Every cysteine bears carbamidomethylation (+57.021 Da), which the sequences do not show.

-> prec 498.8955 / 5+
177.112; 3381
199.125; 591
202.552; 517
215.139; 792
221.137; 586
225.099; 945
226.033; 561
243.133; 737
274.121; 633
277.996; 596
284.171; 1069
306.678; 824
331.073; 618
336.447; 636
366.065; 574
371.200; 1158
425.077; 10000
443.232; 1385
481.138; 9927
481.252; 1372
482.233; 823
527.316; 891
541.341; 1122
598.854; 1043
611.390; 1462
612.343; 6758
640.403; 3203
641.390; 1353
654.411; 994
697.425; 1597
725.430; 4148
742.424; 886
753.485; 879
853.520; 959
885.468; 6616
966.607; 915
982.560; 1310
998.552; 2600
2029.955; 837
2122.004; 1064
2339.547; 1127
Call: VAVKELLEAGAKAIVICLLQSHK [90%]
Modified residues: only the fixed ones
Chemical formula: C112H196N30O31S
Error: +0.3 ppm
Explained intensity: 49%
Bond coverage: 10 of 22
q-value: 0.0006
Identified fragments:
215.139: internal EL-CO
225.099: internal SH
243.133: internal EL
274.121: internal IC
284.171: y2
306.678: y5 2+
371.200: y3
443.232: y7 2+
481.252: y4-H2O
482.233: y4-NH3
527.316: b5
612.343: y5
640.403: b6
697.425: b14 2+
725.430: y6
753.485: b7
885.468: y7
982.560: y18 2+
998.552: y8

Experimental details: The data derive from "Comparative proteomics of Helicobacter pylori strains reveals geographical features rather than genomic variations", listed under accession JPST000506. Sample details: organism: Helicobacter pylori. Peptides were produced with trypsin as the protease.